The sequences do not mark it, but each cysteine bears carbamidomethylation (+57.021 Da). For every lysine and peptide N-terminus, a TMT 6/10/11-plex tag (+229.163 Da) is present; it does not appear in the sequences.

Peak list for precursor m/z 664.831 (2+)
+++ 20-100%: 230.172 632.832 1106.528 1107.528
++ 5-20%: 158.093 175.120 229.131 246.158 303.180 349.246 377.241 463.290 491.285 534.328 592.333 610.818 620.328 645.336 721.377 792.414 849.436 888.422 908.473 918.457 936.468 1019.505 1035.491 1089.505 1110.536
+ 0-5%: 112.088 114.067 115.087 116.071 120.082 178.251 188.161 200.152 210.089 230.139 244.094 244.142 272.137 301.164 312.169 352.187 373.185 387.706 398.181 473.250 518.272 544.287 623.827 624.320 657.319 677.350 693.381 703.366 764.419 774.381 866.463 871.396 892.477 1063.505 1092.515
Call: FNETAGSM[Oxidation]AR
P(correct): 0.99
Next best: none close
Modified residues: oxidation on M8; Molecular formula: C52[13C]4H90N15[15N]O19S; Monoisotopic mass: 1327.6393 Da; Matched intensity: 62%; Cleavages seen: 9 of 9; From protein: endopeptidase La (Dhaf_4930, B8G0I8); Position in protein: 517-526; Species: Desulfitobacterium hafniense
Peak labels: 632.83 -> precursor-CH4SO^2+, 230.17 -> tag ion, 175.12 -> y1, 849.44 -> b6, 888.42 -> y9-CH4SO, 936.47 -> b7, 620.33 -> b3, 721.38 -> b4, 908.47 -> a7, 349.25 -> a1, 377.24 -> b1, 645.34 -> y7-CH4SO, 792.41 -> b5, 491.29 -> b2, 246.16 -> y2, 592.33 -> a3, 158.09 -> y1-NH3, 1019.51 -> b8-CH4SO, 918.46 -> b7-H2O, 463.29 -> a2, 229.13 -> y2-NH3, 544.29 -> y6-CH4SO, 764.42 -> a5, 693.38 -> a4, 774.38 -> y8-CH4SO, 703.37 -> b4-H2O, 473.25 -> y5-CH4SO, 112.09 -> R-NH3 immonium, 120.08 -> F immonium

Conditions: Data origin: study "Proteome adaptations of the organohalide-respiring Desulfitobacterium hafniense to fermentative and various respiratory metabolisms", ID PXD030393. Species: Desulfitobacterium hafniense DCB-2. Sample details: strain: DCB-2; material: cells; extract: OFF-Gel peptide fraction; fraction: 07. Protease for the digest: trypsin. Fragmentation by HCD; spectra measured on Orbitrap Fusion Lumos.